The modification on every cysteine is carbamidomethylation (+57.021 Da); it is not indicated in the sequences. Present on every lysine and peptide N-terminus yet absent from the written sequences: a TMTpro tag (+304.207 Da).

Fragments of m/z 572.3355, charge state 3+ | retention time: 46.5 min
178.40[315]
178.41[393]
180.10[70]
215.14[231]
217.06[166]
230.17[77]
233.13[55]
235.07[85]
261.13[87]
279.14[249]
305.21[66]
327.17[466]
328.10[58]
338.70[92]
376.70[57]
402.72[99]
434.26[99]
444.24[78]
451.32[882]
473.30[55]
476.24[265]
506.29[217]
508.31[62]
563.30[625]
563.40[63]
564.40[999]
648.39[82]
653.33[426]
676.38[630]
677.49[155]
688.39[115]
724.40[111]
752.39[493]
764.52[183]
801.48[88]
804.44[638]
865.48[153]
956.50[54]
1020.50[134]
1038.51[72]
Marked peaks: 451.32 = y1 +K, 564.40 = y2 +L, 677.49 = y3 +L, 764.52 = y4 +S, 434.26 = b1 +E, 563.30 = b2 +E, 676.38 = b3 +L, 804.44 = b4 +Q, 1038.51 = b6 +M(+15.99)S, 1020.50 = b6-18, 648.39 = a3, 217.06 = int M(+15.99)S-18, 235.07 = int M(+15.99)S, 305.21 = cleaved tag
First choice: EELQM(+15.99)SLLK
Reliability: firm, 99%
Modifications: oxidation on M5
Chemical formula: C63[13C]14H133N13[15N]4O23S
Monoisotopic mass: 1713.9832 Da
Precursor mass error: +0.9 ppm
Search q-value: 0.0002

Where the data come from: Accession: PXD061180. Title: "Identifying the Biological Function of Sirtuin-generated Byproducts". The sample was obtained from Homo sapiens. Recorded for this sample: strain: HCT116; material: cell lysate; extract: soluble fraction after 48-58 °C heat gradient; multiplexed treatments: water control, O-acetyl-ADP-ribose, ADP-ribose, nicotinamide, NAD, AMP (1 mM each). Enzymatic digestion was performed using trypsin. Recorded with HCD fragmentation (instrument: Orbitrap Fusion Lumos).